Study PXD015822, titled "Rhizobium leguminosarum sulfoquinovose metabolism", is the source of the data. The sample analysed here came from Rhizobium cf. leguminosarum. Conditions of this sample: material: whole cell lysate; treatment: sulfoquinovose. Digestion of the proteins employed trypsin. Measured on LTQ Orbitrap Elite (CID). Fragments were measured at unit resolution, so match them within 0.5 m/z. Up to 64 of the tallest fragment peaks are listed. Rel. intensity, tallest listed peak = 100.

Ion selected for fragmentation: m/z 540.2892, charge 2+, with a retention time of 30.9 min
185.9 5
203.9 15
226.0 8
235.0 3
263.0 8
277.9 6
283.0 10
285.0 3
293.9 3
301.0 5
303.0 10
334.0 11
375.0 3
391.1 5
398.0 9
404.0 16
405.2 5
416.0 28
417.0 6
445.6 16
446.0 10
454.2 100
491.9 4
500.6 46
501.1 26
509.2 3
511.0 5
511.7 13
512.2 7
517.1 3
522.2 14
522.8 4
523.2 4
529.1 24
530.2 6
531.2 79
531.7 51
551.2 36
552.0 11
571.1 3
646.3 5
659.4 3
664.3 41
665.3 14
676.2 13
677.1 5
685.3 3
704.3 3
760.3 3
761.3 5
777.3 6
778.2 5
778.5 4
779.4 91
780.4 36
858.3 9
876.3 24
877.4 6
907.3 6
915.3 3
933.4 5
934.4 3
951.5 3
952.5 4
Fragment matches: y2 203.9, y3 303.0, y4 404.0, y5 551.2, y6 664.3, y7 779.4, y8 907.3, y8 2+ 454.2, y9 2+ 511.7, b3 301.0, b4 416.0, b5 529.1, b6 676.2, b7 777.3, b8 876.3, b9 933.4, y3-H2O 285.0, y6-H2O 646.3, y7-H2O 761.3, b3-H2O 283.0, b4-H2O 398.0, b5-H2O 511.0, b8-H2O 858.3, b9-H2O 915.3, a5 501.1, precursor-H2O 2+ 531.2, y4 iso1 405.2, b4 iso1 417.0, b5 iso1 530.2, y5 iso1 552.0, y6 iso1 665.3, b6 iso1 677.1, y7 iso1 780.4, b8 iso1 877.4, b9 iso1 934.4
Sequences that fit:
1. GDKDIFTVGK | secure
PTMs: none; Formula: C48H78N12O16; Monoisotopic mass: 1078.5659 Da; Error: -1.9 ppm; Matched intensity: 74%; Measured neutral mass: 1078.564 Da